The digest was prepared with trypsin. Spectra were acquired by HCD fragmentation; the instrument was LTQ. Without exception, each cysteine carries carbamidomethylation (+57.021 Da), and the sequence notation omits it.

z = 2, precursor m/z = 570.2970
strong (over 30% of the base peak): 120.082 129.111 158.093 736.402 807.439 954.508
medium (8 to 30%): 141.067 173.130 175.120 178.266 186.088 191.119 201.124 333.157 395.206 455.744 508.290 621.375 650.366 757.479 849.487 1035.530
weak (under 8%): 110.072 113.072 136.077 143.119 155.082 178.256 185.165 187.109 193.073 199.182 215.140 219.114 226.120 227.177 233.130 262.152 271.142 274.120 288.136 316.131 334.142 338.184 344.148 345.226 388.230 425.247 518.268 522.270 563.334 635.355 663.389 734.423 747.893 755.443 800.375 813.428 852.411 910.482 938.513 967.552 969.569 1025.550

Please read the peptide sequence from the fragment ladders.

The 2+ precursor at m/z 570.2970 corresponds to a neutral mass of 1138.579 Da.

From a start of water plus a proton (19.018), the y ions read from the C-terminal end:
y1 175.120: +156.102 = R
y2 338.184: +163.064 = Y
y3 395.206: +57.022 = G
y4 508.290: +113.084 = L/I
y5 621.375: +113.085 = L/I
y6 736.402: +115.027 = D
y7 807.439: +71.037 = A
y8 954.508: +147.069 = F
y9 1025.550: +71.042 = A
Last y ion to whole peptide (MH+): 114.04 = N

b series, N-terminal end first, starting from the mass of a proton (1.007):
b2 186.088: +185.081 = a gap that could be A + N, or G + Q
b3 333.157: +147.069 = F

The peptide that matches is NAFADLLGYR, with a calculated mass of 1138.577 Da. The steps do not tell L from I, so the letters chosen there are not shown by the ladders.

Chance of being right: 0.99
Annotated peaks: y1 175.120, y2 338.184, y3 395.206, y4 508.290, y5 621.375, y6 736.402, y7 807.439, y8 954.508, y9 1025.550, b2 186.088, b3 333.157, b3-NH3 316.131, a2 158.093, internal-AF-CO 191.119, internal-LL-CO 199.182, internal-AF 219.114, internal-LL 227.177, internal-FAD 334.142, immonium F 120.082, immonium Y 136.077